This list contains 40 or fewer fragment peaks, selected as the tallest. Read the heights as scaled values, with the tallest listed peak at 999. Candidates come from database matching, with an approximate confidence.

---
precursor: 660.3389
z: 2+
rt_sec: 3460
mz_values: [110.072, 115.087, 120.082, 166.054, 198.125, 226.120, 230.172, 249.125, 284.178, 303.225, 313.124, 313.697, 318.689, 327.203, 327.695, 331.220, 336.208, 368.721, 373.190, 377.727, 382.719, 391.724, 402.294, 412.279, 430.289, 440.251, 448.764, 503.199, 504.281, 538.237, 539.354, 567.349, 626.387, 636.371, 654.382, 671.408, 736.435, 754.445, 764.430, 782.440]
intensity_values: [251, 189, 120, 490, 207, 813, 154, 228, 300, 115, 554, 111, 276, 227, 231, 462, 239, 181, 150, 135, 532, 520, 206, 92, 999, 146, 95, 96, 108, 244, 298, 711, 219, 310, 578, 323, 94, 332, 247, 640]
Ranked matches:
* [+229.1629]-TVHSQPQFM[+15.9949], 0.99
Modifications: a TMT 6/10/11-plex tag on the N-terminus and oxidation on M9
Calculated monoisotopic mass: 1318.6543 Da
Precursor error: +6.8 ppm
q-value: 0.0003
Organism: Desulfitobacterium hafniense
Cleavage: one end was not made by the enzyme
Fragment annotation:
- b2, 430.289
- internal QP, 226.120
- b3, 567.349
- b5, 782.440
- b4, 654.382
- y2, 313.124
- b5-H2O²⁺, 382.719
- b5²⁺, 391.724
- y1, 166.054
- b1, 331.220
- a5, 754.445
- b4-H2O, 636.371
- a3, 539.354
- b4-H2O²⁺, 318.689
- imm H, 110.072
- b5-H2O, 764.430
- y4, 538.237
- b4²⁺, 327.695
- y2-CH4SO, 249.125
- a4, 626.387
- internal QP-CO, 198.125
- a2, 402.294
- whole tag, 230.172
- internal PQF, 373.190
- b6²⁺, 440.251
- imm F, 120.082
- a1, 303.225
- b7²⁺, 504.281
- b2-H2O, 412.279

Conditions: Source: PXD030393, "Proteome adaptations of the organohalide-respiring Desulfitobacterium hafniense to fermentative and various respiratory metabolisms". The sample was sourced from Desulfitobacterium hafniense DCB-2. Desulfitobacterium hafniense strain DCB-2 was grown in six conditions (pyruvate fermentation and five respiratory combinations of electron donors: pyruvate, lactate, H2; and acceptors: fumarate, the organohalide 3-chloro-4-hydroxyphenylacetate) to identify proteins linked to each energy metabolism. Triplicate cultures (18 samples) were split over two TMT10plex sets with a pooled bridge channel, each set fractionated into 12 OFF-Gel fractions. The sample: strain: DCB-2; material: cells; extract: OFF-Gel peptide fraction; fraction: 09. Proteolysis was carried out with trypsin. Instrument used: Orbitrap Fusion Lumos. Fragmentation used: HCD.